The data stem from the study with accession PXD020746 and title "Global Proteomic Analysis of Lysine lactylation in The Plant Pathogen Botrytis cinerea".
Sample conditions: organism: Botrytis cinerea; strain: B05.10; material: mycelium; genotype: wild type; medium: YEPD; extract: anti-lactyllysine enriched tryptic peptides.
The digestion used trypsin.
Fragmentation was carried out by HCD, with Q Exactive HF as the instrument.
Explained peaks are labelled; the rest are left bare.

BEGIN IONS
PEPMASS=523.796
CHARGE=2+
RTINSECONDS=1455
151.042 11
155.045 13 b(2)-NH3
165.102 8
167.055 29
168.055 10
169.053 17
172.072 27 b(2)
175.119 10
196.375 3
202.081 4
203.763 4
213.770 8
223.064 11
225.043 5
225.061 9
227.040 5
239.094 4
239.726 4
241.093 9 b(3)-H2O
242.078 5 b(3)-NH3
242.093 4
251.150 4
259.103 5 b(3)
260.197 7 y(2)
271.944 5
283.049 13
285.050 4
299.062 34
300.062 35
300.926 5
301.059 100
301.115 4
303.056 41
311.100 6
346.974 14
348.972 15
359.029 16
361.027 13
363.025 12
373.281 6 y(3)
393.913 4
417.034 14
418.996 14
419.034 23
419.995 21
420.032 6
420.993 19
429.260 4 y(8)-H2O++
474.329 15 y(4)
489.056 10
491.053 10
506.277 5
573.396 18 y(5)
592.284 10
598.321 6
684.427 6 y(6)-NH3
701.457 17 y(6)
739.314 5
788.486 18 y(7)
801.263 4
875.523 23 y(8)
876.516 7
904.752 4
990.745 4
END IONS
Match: GNSSQVTLIK, probability 99%
Modifications: none | Chemical formula: C44H79N13O16 | Theoretical neutral mass: 1045.5768 Da | Intensity explained: 21% | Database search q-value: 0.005 | Stretches of unproven order: G1-N2, I9-K10